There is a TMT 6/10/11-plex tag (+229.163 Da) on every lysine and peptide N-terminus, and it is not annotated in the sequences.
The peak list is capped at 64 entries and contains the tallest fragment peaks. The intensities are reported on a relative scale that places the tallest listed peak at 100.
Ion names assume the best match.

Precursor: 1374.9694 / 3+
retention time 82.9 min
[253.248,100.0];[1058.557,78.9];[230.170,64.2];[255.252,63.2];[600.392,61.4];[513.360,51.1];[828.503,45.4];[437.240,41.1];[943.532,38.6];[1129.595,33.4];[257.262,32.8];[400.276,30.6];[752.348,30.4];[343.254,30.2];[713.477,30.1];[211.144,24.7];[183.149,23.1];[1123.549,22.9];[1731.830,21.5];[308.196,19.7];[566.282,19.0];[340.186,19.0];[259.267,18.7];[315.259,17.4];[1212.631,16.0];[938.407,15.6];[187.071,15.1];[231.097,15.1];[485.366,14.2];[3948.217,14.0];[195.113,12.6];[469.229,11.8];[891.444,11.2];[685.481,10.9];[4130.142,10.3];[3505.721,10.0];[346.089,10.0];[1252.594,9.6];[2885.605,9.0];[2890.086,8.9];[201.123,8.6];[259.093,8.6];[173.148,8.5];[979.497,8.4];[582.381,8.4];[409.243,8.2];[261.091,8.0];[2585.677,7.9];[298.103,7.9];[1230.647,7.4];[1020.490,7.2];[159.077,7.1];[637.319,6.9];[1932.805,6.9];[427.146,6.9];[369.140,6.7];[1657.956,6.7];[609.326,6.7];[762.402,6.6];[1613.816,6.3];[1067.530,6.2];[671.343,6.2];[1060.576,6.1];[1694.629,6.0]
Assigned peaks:
y6+: 979.497
y8+ +GS: 1123.549
y9+ +E: 1252.594
b1+ +L: 343.254
b2+ +G: 400.276
b3+ +L: 513.360
b4+ +S: 600.392
b5+ +I: 713.477
b6+ +D: 828.503
b7+ +D: 943.532
b8+ +D: 1058.557
b9+ +A: 1129.595
b10+ +T: 1230.647
b4-H2O+: 582.381
b10-H2O+: 1212.631
a1+: 315.259
a3+: 485.366
a5+: 685.481
int(DA-CO): 159.077
int(PL-CO): 183.149
int(DA): 187.071
int(PP): 195.113
int(LS): 201.123
int(PL): 211.144
int(TE): 231.097
int(EE): 259.093
int(ME): 261.091
int(PPL): 308.196
int(PLE): 340.186
int(DDD): 346.089
int(PPLE): 437.240
int(PLEE): 469.229
int(PPLEE): 566.282
int(PPLEEA): 637.319
intact tag: 230.170
Best candidate: LGLSIDDDATEADADMPPLEEADADAEGSKMEEVD (highly likely)
Modified residues: only the fixed ones
Formula: C165[13C]8H274N38[15N]2O71S2
Backbone bonds with an ion: 13 of 34
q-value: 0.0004
From protein: Histidine kinase/HSP90-like ATPase domain-containing protein (KIW84_054678, A0A9D5AIS4)
Protein positions: 665-699
Organism: Pisum sativum

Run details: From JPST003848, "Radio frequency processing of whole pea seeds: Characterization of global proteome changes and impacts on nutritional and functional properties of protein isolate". Organism of origin: Lathyrus oleraceus subsp. oleraceus. Sample details: material: seed protein isolate. The protein sample was treated with trypsin for digestion. Recorded on Q Exactive.